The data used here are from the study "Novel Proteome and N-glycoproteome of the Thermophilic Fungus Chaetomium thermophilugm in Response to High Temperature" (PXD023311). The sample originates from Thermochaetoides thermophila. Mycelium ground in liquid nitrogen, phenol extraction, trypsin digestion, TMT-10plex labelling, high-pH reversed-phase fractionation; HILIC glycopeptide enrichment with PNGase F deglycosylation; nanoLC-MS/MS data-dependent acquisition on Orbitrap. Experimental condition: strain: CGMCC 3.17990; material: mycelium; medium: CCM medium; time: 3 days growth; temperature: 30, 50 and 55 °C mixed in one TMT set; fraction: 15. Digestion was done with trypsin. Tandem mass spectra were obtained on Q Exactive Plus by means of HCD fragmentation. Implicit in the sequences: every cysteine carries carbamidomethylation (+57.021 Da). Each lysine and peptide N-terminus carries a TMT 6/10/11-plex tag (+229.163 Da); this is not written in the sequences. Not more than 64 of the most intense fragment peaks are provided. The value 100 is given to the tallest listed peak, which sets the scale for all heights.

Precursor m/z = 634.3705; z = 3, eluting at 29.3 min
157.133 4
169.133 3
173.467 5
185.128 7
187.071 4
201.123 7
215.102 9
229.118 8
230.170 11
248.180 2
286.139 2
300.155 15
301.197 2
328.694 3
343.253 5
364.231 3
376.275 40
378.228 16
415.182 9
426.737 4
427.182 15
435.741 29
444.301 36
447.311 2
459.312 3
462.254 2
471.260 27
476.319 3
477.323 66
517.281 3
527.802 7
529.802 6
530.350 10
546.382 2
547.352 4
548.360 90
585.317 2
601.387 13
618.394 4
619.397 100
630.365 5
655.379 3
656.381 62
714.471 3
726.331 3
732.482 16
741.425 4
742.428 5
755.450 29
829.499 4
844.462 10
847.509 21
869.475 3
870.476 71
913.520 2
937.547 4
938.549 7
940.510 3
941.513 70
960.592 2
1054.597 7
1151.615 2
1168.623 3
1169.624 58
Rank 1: LTPDVDALDIAATK
Assignment confidence: very strong
Modified residues: only the fixed ones; Elemental formula: C79[13C]8H147N17[15N]2O27; Calculated mass: 1900.0923 Da; Bonds covered: 12 of 13; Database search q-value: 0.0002; Protein match: 60S ribosomal protein L25-like protein (CTHT_0023650, G0S507); Position in protein: 139-152
Fragment annotation: 619.397 y4, 548.360 y3, 870.476 b6, 941.513 b7, 477.323 y2, 656.381 b4, 1169.624 b9, 376.275 y1, 444.301 b2, 755.450 b5, 847.509 y6, 732.482 y5, 300.155 internal DAL, 427.182 internal PDVD, 601.387 y4-H2O, 230.170 cleaved tag, 530.350 y3-H2O, 415.182 internal DALD, 215.102 internal DV, 229.118 internal LD, 201.123 internal LD-CO, 1054.597 b8, 185.128 internal AL, 343.253 b1, 187.071 internal DA, 157.133 internal AL-CO, 829.499 y6-H2O, 459.312 y2-H2O, 714.471 y5-H2O, 913.520 a7, 301.197 y4-H2O^2+, 1151.615 b9-H2O, 960.592 y7, 286.139 internal VDA